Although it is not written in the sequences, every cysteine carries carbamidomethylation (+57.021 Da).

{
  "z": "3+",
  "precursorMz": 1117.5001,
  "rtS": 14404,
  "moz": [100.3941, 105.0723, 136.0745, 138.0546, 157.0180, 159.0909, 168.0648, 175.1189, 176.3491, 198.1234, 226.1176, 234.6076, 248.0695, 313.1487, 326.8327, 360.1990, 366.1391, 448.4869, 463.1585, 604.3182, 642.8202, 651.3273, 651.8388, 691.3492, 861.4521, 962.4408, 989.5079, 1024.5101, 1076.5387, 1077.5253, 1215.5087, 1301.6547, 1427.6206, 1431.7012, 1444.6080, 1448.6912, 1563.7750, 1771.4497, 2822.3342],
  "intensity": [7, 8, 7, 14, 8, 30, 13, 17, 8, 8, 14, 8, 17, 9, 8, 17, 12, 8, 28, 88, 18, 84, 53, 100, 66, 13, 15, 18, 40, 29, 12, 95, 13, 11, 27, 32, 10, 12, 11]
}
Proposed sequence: SCNTPWADNWLVDTGDSEPQSQGLSPFGQR via the M+1 peak, 90%
Modifications: only the fixed ones
Formula: C143H209N41O51S
Monoisotopic mass: 3348.4742 Da
Source protein: Dipeptidase 1 (DPEP1, P16444)
Protein positions: 169-198
Taxon: Homo sapiens
Annotated peaks: 159.0909: immonium W | 175.1189: y1 | 198.1234: int(PQ-CO) | 226.1176: int(PQ) | 248.0695: b2 | 313.1487: int(NTP) | 360.1990: y3 | 463.1585: b4 | 604.3182: y5 | 642.8202: y12-NH3 2+ | 651.3273: y12 2+ | 691.3492: y6 | 861.4521: y8 | 989.5079: y9 | 1076.5387: y10 | 1301.6547: y12 | 1427.6206: b12-NH3 | 1444.6080: b12

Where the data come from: The sample is from Homo sapiens. Recorded for this sample: fraction: 08. Acquired with HCD fragmentation.